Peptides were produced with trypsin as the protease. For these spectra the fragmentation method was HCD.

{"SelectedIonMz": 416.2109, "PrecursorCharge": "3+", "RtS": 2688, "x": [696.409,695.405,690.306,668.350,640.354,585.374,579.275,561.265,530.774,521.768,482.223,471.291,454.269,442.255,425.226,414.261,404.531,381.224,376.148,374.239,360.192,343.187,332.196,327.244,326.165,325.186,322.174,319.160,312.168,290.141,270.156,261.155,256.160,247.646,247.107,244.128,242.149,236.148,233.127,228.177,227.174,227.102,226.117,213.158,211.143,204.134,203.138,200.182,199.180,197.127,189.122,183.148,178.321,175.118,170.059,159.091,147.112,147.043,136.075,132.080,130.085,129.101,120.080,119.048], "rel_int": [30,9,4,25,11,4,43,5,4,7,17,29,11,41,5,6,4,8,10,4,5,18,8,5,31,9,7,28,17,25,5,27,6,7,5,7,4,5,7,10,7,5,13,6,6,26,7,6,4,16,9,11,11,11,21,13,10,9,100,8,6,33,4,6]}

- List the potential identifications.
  {"WRVPEPYN(+0.98)GK": "very high, 99%"}

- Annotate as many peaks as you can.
  136.08: Y immonium
579.28: y5
442.26: b3
129.10: y1-H2O
319.16: y3
261.16: b4-H2O++
204.13: y2
668.35: b5
290.14: y5++
343.19: b2
482.22: y4
197.13: internal-VP
159.09: W immonium
640.35: a5
147.11: y1
376.15: internal-PYN(+0.98)
521.77: y9-H2O++
130.09: y1-NH3
414.26: a3
227.10: internal-PE
425.23: b3-NH3
270.16: b4++
530.77: y9++
690.31: y6-H2O

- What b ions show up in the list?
  b2, b3, b4 and b5.

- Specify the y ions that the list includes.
  y1, y2, y3, y4, y5 and y9.

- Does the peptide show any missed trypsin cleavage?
  Number missed: 1, directly after R2.